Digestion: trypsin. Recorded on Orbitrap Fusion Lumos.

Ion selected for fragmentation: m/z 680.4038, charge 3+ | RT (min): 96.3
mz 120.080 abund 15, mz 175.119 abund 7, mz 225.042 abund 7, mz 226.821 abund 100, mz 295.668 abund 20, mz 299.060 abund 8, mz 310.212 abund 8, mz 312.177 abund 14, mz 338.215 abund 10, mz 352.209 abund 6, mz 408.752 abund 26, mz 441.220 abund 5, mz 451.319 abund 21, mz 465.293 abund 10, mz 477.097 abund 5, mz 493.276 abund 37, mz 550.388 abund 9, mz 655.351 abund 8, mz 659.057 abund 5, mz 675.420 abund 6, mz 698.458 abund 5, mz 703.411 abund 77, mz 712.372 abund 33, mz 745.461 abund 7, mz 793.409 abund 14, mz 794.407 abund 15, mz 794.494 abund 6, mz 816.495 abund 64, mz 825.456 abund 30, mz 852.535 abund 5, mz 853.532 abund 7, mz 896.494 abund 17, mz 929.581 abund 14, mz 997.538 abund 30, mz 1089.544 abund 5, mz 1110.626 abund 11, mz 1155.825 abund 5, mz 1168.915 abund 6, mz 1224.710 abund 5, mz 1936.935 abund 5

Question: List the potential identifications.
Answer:
* [+304.2071]-GMPILLLTALGTIEHR (prob. 99%)

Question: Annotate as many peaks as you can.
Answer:
mz,ion
175.119,y1
312.177,y2
441.220,y3
493.276,b2
655.351,y5
675.420,a4
703.411,b4
712.372,y6
816.495,b5
825.456,y7
896.494,y8
929.581,b6
997.538,y9
1110.626,y10

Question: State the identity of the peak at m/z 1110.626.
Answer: The m/z 1110.626 peak is y10, meaning the last 10 residues (LTALGTIEHR), charge 1+.

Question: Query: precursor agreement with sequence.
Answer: Error -1.9 ppm vs. calculated m/z 680.4051.

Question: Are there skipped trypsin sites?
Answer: No site was missed.